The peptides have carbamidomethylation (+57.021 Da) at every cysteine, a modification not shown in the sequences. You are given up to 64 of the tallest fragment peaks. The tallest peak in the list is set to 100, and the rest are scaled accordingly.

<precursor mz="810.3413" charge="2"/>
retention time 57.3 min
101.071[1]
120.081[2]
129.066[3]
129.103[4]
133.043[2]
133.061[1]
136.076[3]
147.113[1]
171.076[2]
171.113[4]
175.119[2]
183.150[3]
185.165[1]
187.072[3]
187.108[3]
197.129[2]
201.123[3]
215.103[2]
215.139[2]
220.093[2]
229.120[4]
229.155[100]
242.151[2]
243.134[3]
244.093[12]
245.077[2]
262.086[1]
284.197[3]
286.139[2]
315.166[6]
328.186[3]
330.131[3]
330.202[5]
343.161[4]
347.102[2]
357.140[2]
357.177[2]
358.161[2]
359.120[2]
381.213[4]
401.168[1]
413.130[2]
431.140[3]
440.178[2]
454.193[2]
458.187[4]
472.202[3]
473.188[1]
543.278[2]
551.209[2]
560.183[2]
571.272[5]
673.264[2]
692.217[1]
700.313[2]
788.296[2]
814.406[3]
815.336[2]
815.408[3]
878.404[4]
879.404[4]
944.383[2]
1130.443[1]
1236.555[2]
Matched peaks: 229.155 y2 +PL, 330.202 y3 +T, 129.066 b2 +GA, 244.093 b3 +D, 343.161 b4 +V, 458.187 b5 +D, 571.272 b6 +L, 700.313 b7 +E, 815.336 b8 +D, 944.383 b9 +E, 1130.443 b11 +GE, 440.178 b5-H2O, 101.071 a2, 315.166 a4, 543.278 a6, 187.072 AD internal, 187.108 DV-CO internal, 201.123 DL-CO internal, 215.103 DV internal, 215.139 LE-CO internal, 229.120 DL internal, 243.134 LE internal, 245.077 ED internal, 262.086 CT internal, 286.139 ADV internal, 328.186 VDL internal, 330.131 DVD internal, 347.102 GEC internal, 358.161 DLE internal, 401.168 ADVD internal, 431.140 EDEG internal, 473.188 DLED internal, 133.043 imm(C(cam))
Best candidate: GADVDLEDEGECTPL
Match confidence: 0.99
PTMs: only the fixed ones
Monoisotopic mass: 1618.6668 Da
Precursor neutral mass: 1618.668 Da
Specificity: one end was not made by the enzyme
Stretches of unproven order: G1-A2, G10-E11, P14-L15

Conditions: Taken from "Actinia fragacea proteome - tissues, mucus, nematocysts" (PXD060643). Species sampled: Actinia fragacea. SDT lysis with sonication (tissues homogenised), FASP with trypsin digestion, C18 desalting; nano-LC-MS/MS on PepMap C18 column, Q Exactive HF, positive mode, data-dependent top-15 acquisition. The sample: extract: SDT buffer protein extract, trypsin digest. Enzymatic digestion was performed using trypsin. MS instrument: Q Exactive HF | fragmentation: HCD.